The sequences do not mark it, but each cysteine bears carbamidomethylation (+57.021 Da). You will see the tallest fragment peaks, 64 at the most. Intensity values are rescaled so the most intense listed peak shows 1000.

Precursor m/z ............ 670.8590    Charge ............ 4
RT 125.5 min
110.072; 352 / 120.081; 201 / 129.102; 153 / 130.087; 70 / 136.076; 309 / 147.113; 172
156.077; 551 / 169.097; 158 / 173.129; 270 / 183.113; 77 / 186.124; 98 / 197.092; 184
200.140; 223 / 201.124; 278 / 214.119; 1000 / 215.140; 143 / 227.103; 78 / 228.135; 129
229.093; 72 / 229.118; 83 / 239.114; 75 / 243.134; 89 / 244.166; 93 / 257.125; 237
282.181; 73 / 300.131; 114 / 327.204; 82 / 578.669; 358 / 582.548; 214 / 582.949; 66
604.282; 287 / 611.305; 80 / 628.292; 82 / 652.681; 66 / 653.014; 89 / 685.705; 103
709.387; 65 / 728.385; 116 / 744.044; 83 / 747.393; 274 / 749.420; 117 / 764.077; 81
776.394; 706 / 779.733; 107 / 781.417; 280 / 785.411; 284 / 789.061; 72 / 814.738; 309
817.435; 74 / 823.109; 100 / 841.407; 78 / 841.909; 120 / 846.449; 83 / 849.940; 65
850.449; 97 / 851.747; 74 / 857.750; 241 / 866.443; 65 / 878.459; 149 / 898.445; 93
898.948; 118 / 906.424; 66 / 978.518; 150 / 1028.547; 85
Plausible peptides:
- VNINGGAVSLGHPIGM[Oxidation]SGARIVGHLTH, 0.90
Mods: oxidation on M16
Theoretical neutral mass: 2679.4027 Da
Precursor error: +1.5 ppm
Intensity explained: 45%
Protein match: Acetyl-CoA acetyltransferase, mitochondrial (ACAT1, P24752)
Order taken from the database: V1-N2, S9-L10, P13-L25
Matched peaks:
110.072; 352 (imm H) / 120.081; 201 (none) / 129.102; 153 (none) / 130.087; 70 (none) / 136.076; 309 (none) / 147.113; 172 (none)
156.077; 551 (y1) / 169.097; 158 (none) / 173.129; 270 (none) / 183.113; 77 (none) / 186.124; 98 (a2) / 197.092; 184 (b2-NH3)
200.140; 223 (none) / 201.124; 278 (none) / 214.119; 1000 (b2) / 215.140; 143 (none) / 227.103; 78 (none) / 228.135; 129 (int GAV)
229.093; 72 (int NGG) / 229.118; 83 (none) / 239.114; 75 (y2-H2O) / 243.134; 89 (none) / 244.166; 93 (none) / 257.125; 237 (y2)
282.181; 73 (none) / 300.131; 114 (int NGGA) / 327.204; 82 (b3) / 578.669; 358 (none) / 582.548; 214 (none) / 582.949; 66 (none)
604.282; 287 (none) / 611.305; 80 (none) / 628.292; 82 (none) / 652.681; 66 (y19 3+) / 653.014; 89 (y19 3+ isotope) / 685.705; 103 (y20 3+)
709.387; 65 (y21 3+) / 728.385; 116 (y22 3+) / 744.044; 83 (none) / 747.393; 274 (y23 3+) / 749.420; 117 (y15-CH4SO 2+) / 764.077; 81 (none)
776.394; 706 (none) / 779.733; 107 (none) / 781.417; 280 (y15 2+) / 785.411; 284 (y24 3+) / 789.061; 72 (none) / 814.738; 309 (none)
817.435; 74 (none) / 823.109; 100 (y25 3+) / 841.407; 78 (none) / 841.909; 120 (none) / 846.449; 83 (none) / 849.940; 65 (y16 2+)
850.449; 97 (y16 2+ isotope) / 851.747; 74 (none) / 857.750; 241 (none) / 866.443; 65 (none) / 878.459; 149 (y17 2+) / 898.445; 93 (none)
898.948; 118 (none) / 906.424; 66 (none) / 978.518; 150 (y19 2+) / 1028.547; 85 (none)

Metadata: Biological source: Homo sapiens. Peptide fragmentation: HCD.